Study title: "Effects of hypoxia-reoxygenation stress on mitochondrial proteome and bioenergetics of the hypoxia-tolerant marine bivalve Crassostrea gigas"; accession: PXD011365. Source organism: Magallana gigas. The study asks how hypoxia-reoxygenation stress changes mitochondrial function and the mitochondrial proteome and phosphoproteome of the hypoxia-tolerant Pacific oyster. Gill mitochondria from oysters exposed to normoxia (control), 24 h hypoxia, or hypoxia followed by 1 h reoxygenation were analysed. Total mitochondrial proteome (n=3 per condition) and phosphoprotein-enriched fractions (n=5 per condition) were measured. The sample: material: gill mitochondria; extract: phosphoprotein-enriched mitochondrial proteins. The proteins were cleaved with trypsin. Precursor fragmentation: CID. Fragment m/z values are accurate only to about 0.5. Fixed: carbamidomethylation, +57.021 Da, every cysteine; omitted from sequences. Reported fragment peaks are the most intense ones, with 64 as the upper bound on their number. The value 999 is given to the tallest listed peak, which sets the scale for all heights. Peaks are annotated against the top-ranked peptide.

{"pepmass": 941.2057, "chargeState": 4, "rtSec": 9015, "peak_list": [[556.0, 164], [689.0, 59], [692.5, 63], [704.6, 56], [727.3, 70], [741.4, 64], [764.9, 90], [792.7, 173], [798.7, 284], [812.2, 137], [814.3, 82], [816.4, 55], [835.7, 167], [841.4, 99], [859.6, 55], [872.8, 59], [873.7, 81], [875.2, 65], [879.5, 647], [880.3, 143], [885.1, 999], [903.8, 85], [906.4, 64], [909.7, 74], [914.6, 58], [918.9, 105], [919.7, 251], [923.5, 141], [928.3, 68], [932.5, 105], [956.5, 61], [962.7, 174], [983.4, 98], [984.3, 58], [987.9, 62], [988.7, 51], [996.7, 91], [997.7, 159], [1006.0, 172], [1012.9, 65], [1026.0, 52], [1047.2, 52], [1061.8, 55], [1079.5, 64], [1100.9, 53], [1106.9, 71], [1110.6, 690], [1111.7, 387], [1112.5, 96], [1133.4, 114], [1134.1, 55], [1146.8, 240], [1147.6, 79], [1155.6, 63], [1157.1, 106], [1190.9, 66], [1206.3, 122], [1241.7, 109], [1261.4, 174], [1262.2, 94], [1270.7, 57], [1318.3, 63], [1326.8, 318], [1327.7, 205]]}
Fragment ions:
- y11^2, 556.0
- b12^2, 689.0
- y7, 727.3
- b21^3, 764.9
- b22^3, 798.7
- b14^2, 812.2
- y8, 814.3
- b23^3, 841.4
- y25^3, 879.5
- b24^3 or y9, 885.1
- b16^2, 918.9
- b17^2, 962.7
- b18^2, 1006.0
- y11, 1110.6
- y11+i, 1111.7
- b32^3, 1133.4
- b21^2, 1146.8
- b33^3, 1157.1
- b34^3, 1206.3
- y12, 1241.7
- b23^2, 1261.4
- b24^2, 1326.8
First choice: (-17.03)-QMPVHYGSQDLHFVTISSPLATQMPQASGAAYAFK (almost certain, 99%)
Modifications: cyclisation to pyroglutamate on the N-terminus; Elemental formula: C170H253N43O50S2; Calculated monoisotopic mass: 3760.8018 Da; Mass error: -2.1 ppm; Explained intensity: 60%; Bonds covered: 15 of 34; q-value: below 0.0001; Neutral mass: 3760.794 Da; Order not shown by the fragments: Q1-D10, L11-H12, F13-V14, T15-I16, P19-A21, P25-A27, G29-Y32